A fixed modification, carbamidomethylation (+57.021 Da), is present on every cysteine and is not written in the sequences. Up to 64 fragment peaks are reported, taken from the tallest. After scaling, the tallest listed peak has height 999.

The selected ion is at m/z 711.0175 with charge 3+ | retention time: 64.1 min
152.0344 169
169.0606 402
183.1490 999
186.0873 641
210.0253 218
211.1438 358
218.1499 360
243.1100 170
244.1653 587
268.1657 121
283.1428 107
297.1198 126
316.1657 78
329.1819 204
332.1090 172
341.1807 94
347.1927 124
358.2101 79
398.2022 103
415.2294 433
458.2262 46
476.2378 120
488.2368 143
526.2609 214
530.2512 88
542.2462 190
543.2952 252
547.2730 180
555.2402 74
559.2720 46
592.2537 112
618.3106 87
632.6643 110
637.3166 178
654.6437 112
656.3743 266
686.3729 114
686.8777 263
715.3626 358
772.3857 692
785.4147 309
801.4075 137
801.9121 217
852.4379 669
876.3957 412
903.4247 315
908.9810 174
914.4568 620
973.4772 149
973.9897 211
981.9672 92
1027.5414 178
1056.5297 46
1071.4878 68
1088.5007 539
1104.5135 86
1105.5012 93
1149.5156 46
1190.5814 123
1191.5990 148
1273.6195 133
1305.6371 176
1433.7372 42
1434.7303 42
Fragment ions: 244.1653 is y2 +PK, 358.2101 is y3 +N, 415.2294 is y4 +G, 543.2952 is y5 +Q, 656.3743 is y6 +L, 785.4147 is y7 +E, 914.4568 is y8 +E, 1027.5414 is y9 +I, 1305.6371 is y11 +DY, 1433.7372 is y12 +K, 852.4379 is y15(2+) +QAA, 973.4772 is y18(2+) +GQG, 186.0873 is b2 +GQ, 243.1100 is b3 +G, 1104.5135 is b11, 341.1807 is y3-NH3, 398.2022 is y4-NH3, 526.2609 is y5-NH3, 169.0606 is b2-NH3, 1434.7303 is y12 iso1
Rank 1: GQGQGQAAKDYIEELQGNPK - 99%
Elemental formula: C90H143N27O33; Mass error: -1.6 ppm; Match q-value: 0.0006; From protein: Apolipoprotein A-II (LOC106605687, A0A1S3RYP1); Position in protein: 105-124; Specificity: one end was not made by the enzyme; Order taken from the database: G1-Q2, Q4-G5, Q6-A8, D10-Y11, P19-K20

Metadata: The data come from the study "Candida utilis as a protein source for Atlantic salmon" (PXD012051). Sample species: Salmo salar. Digestion protease: trypsin. The data come from Q Exactive.